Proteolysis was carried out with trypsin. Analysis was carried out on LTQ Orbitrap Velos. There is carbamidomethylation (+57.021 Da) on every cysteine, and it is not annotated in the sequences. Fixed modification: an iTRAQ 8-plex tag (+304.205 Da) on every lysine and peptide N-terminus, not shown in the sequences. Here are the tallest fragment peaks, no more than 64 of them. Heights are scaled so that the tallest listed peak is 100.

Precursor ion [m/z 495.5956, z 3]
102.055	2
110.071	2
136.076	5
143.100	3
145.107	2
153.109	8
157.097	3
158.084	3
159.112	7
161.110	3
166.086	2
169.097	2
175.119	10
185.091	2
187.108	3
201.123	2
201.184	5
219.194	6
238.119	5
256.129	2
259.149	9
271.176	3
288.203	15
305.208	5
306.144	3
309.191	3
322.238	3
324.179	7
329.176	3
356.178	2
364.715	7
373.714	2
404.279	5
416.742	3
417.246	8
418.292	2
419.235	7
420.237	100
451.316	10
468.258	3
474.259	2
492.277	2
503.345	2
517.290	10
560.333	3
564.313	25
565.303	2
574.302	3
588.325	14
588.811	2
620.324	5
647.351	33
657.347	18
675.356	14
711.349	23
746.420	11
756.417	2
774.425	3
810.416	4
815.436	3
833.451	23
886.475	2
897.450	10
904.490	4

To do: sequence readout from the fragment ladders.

The precursor at m/z 495.5956, charge 3+, has a neutral mass of 1483.765 Da.

y ladder as read from the C-terminus, with water plus a proton (19.018) as the base:
y1 175.119: +156.101 = R
y2 288.203: +113.084 = L/I
y3 417.246: +129.043 = E
y4 564.313: +147.067 = F
y5 711.349: +147.036 = M(+15.99)
y6 810.416: +99.067 = V
y7 897.450: +87.034 = S
Remaining mass between the last y ion and MH+: 587.32 = a gap consistent with P + W, after taking off the terminal +304.21

b ions: N-terminus first, starting mass one proton (1.007):
b1 420.237: +419.230 = D with the terminal +304.21
b2 517.290: +97.053 = P
b3 588.325: +71.035 = A
b4 675.356: +87.031 = S
b5 774.425: +99.069 = V

Sequence matched: DPASVM[Oxidation]FELR (theoretical mass 1483.765 Da). Caveat: nothing in these steps tells L from I.

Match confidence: confident
Assignments:
102.055  E immonium
159.112  int. SV-CO
169.097  int. PA
175.119  y1
187.108  int. SV
238.119  int. PAS-H2O
256.129  int. PAS
271.176  y2-NH3
288.203  y2
324.179  y5-CH4SO^2
356.178  y5^2
417.246  y3
420.237  b1
474.259  prec-CH4SO^3
517.290  b2
560.333  a3
564.313  y4
588.325  b3
647.351  y5-CH4SO
657.347  b4-H2O
675.356  b4
711.349  y5
746.420  y6-CH4SO
756.417  b5-H2O
774.425  b5
810.416  y6
833.451  y7-CH4SO
897.450  y7
904.490  y8-CH4SO